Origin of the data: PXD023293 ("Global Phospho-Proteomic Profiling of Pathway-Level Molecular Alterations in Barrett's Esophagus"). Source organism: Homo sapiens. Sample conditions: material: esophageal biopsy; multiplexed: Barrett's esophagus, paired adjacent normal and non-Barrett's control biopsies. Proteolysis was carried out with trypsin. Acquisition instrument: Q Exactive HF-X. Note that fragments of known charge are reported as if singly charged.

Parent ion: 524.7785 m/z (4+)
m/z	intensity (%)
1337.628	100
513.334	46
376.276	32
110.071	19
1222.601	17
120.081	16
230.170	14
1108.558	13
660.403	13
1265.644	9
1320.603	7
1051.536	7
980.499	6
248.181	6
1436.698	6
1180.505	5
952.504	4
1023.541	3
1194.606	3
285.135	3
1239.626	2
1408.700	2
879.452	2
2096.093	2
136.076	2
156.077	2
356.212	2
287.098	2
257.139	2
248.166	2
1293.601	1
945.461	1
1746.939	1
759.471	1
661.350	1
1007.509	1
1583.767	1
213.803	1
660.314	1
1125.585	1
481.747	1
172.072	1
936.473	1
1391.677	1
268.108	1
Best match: (+229.16)-YRESNTAGNDVFHK(+229.16)
ID confidence: confident, 99%
Alternative assignments: none found
Mods: a TMT 6/10/11-plex tag on the N-terminus and a TMT 6/10/11-plex tag on K14; Calculated monoisotopic mass: 2095.0852 Da; Precursor error: -0.2 ppm; Share of listed intensity explained: 90%; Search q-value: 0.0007; Protein's organism: Homo sapiens; Precursor neutral mass: 2095.085 Da; Order not fixed by the main ion series: Y1-N5
Marked peaks:
mz,ion
376.276,y1
513.334,y2
660.403,y3
759.471,y4
879.452,b5
980.499,b6
1051.536,b7
1108.558,b8
1222.601,b9
1337.628,b10
1436.698,b11
1583.767,b12
661.350,b3-17
481.747,b6-18^2
1320.603,b10-17
660.314,b10-18^2
952.504,a6
1023.541,a7
1194.606,a9
1408.700,a11
2096.093,precursor
172.072,GN internal
257.139,FH-28 internal
285.135,FH internal
287.098,GND internal
110.071,immonium H
120.081,immonium F
136.076,immonium Y
230.170,cleaved tag